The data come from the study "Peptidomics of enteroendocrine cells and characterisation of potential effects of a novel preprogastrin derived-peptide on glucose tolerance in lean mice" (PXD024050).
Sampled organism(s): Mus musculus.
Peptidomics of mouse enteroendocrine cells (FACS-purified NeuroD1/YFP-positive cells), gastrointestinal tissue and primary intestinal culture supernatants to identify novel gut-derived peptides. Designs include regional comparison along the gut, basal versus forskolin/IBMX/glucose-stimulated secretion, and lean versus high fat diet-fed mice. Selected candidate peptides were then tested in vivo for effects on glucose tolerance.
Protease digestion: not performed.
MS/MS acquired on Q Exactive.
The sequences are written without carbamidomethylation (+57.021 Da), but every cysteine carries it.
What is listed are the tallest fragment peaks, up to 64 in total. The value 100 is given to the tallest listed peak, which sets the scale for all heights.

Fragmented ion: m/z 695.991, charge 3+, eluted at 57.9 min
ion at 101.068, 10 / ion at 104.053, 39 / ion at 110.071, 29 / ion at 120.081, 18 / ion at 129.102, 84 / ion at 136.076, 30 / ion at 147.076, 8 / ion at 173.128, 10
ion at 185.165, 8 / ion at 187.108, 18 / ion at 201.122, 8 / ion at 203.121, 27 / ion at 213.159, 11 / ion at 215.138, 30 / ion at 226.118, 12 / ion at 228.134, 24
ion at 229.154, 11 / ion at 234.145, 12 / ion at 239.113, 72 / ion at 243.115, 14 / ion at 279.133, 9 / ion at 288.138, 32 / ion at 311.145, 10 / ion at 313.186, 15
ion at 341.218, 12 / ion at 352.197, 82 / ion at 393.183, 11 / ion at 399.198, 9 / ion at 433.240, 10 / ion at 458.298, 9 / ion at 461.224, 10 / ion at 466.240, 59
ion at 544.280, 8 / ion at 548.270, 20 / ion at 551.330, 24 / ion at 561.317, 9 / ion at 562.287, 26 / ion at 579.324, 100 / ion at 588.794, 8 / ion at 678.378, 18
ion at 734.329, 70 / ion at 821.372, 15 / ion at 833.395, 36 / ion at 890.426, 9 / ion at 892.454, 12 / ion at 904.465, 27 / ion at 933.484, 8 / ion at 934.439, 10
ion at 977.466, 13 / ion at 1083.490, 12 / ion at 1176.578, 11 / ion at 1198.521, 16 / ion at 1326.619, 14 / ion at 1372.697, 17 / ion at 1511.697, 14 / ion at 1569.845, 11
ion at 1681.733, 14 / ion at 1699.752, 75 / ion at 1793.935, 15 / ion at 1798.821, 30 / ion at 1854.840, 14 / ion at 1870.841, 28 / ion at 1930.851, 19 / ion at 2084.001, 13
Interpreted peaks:
* 234.15 = y2
* 433.24 = y4
* 562.29 = y5
* 734.33 = y7
* 833.40 = y8
* 1083.49 = y10
* 1198.52 = y11
* 1326.62 = y12
* 1511.70 = y14
* 1699.75 = y16
* 1798.82 = y17
* 288.14 = b3
* 544.28 = y5-H2O
* 1681.73 = y16-H2O
* 129.10 = a2
* 104.05 = immonium M
* 136.08 = immonium Y
Interpretation: GVMVGMGQKDSYVGDEAQSK (99%)
Modified residues: none
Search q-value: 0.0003
Order not shown by the fragments: G1-M3, G5-M6, G7-Q8, S11-Y12, G14-D15, A17-Q18, S19-K20